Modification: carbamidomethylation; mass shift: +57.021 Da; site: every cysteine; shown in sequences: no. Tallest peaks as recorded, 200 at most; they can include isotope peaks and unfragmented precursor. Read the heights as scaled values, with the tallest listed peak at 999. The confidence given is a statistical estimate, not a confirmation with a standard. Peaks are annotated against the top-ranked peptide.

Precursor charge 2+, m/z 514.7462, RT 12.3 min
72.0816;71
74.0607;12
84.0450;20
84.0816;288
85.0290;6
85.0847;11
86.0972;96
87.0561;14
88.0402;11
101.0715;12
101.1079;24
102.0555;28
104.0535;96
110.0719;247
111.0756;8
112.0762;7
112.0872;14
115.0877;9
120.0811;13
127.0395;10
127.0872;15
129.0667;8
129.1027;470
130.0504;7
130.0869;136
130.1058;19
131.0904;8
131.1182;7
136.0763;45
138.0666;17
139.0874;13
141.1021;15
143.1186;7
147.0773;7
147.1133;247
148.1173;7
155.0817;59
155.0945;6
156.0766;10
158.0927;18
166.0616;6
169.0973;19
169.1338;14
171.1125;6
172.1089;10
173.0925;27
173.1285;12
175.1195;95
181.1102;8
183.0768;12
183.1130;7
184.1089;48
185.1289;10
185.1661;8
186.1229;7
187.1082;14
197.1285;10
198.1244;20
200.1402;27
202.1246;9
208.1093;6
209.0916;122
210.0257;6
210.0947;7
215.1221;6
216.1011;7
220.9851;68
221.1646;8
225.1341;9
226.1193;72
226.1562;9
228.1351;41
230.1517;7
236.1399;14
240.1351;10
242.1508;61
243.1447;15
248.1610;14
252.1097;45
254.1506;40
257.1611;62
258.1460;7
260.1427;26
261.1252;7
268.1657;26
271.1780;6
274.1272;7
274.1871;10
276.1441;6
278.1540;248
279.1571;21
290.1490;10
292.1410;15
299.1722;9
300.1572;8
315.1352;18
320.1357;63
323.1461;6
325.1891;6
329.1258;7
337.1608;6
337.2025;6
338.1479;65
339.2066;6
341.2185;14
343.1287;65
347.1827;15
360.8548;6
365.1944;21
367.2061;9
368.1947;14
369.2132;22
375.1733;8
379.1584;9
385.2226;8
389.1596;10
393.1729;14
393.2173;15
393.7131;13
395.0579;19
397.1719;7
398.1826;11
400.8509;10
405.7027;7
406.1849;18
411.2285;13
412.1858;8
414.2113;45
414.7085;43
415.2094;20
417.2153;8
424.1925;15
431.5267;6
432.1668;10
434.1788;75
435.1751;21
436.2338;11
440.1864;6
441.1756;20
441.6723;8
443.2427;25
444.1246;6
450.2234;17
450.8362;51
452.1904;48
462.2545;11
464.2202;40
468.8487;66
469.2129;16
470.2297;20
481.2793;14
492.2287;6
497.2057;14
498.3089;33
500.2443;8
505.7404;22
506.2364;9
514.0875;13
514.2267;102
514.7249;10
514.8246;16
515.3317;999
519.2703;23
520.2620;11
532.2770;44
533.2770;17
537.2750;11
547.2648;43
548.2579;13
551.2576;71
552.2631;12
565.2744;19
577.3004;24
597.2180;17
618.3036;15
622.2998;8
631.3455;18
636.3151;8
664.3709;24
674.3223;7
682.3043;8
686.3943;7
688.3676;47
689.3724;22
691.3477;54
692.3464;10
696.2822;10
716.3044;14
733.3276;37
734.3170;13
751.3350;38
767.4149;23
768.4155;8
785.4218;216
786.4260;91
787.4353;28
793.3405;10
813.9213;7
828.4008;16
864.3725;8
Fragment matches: E-H2O immonium at 84.0450; K-NH3 immonium at 84.0816; K-NH3 immonium isotope at 85.0847; L/I immonium at 86.0972; N immonium at 87.0561; D immonium at 88.0402; K immonium at 101.1079; a1 at 102.0555; M immonium at 104.0535; H immonium at 110.0719; H immonium isotope at 111.0756; y1-H2O at 129.1027; y1-NH3 at 130.0869; y1-H2O isotope at 130.1058; y1-NH3 isotope at 131.0904; y1 at 147.1133; y1 isotope at 148.1173; a2 at 173.0925; b2-H2O at 183.0768; y2-H2O at 260.1427; y2-NH3 at 261.1252; y2 at 278.1540; y2 isotope at 279.1571; int NIA at 299.1722; int IAD at 300.1572; b3-H2O at 320.1357; int AHN at 323.1461; b3 at 338.1479; int HNI at 365.1944; y3-H2O at 375.1733; y3 at 393.1729; y7-H2O++ at 405.7027; y7-NH3++ at 406.1849; a4 at 424.1925; b4-H2O at 434.1788; int AHNI at 436.2338; y8++ at 450.2234; b4 at 452.1904; y4 at 464.2202; precursor-H2O++ at 505.7404; b5-H2O at 547.2648; b5-NH3 at 548.2579; b5 at 565.2744; y5 at 577.3004; b6-H2O at 618.3036; b6 at 636.3151; y6-NH3 at 674.3223; y6 at 691.3477; y6 isotope at 692.3464; b7-H2O at 733.3276; b7-NH3 at 734.3170; b7 at 751.3350; y7 at 828.4008; b8-H2O at 864.3725
Suggested sequence: EAHNIADMK
Assignment confidence: 99%
Monoisotopic mass: 1027.4757 Da; Precursor mass error: +2.1 ppm; Protein match: Elongation factor 2 (PF3D7_1451100, Q8IKW5); Organism: Plasmodium falciparum; Measured neutral mass: 1027.478 Da; Order not fixed by the main ion series: none

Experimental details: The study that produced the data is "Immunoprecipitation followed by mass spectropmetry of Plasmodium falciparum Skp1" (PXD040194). Organism: Plasmodium falciparum 3D7. Digested with trypsin. Spectra were recorded on Q Exactive HF using HCD fragmentation.